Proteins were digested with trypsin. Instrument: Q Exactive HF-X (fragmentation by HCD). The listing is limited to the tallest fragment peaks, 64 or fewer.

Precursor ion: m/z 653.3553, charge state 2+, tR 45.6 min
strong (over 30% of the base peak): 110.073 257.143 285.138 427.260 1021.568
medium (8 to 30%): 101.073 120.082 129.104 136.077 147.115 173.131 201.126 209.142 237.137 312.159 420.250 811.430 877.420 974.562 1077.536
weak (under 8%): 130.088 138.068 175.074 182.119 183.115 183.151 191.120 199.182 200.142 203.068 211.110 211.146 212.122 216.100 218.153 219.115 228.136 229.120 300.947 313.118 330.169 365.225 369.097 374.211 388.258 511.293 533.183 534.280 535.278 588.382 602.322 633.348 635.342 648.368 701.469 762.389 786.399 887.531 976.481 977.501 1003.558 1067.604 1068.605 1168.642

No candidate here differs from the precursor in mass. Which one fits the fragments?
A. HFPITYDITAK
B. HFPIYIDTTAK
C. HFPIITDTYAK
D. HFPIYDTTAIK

Choose B, HFPIYIDTTAK. How many b and y ions does each candidate match? 6 for A, 9 for B, 6 for C and 6 for D.

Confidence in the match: 0.99
Peak assignments:
| m/z | ion |
|---|---|
| 147.115 | y1 |
| 218.153 | y2 |
| 420.250 | y4 |
| 535.278 | y5 |
| 648.368 | y6 |
| 811.430 | y7 |
| 1021.568 | y9 |
| 511.293 | y9++ |
| 1168.642 | y10 |
| 285.138 | b2 |
| 129.104 | y1-H2O |
| 130.088 | y1-NH3 |
| 200.142 | y2-H2O |
| 201.126 | y2-NH3 |
| 1003.558 | y9-H2O |
| 257.143 | a2 |
| 183.151 | internal PI-CO |
| 211.146 | internal PI |
| 229.120 | internal ID |
| 312.159 | internal IDT-H2O |
| 330.169 | internal IDT |
| 374.211 | internal PIY |
| 602.322 | internal PIYID |
| 110.073 | immonium H |
| 120.082 | immonium F |
| 136.077 | immonium Y |
Likely also present: DSQSGELSLLQK [z=2] - b2 203.068, y3 388.258, y5 588.382, y6 701.469, y8 887.531, y9 974.562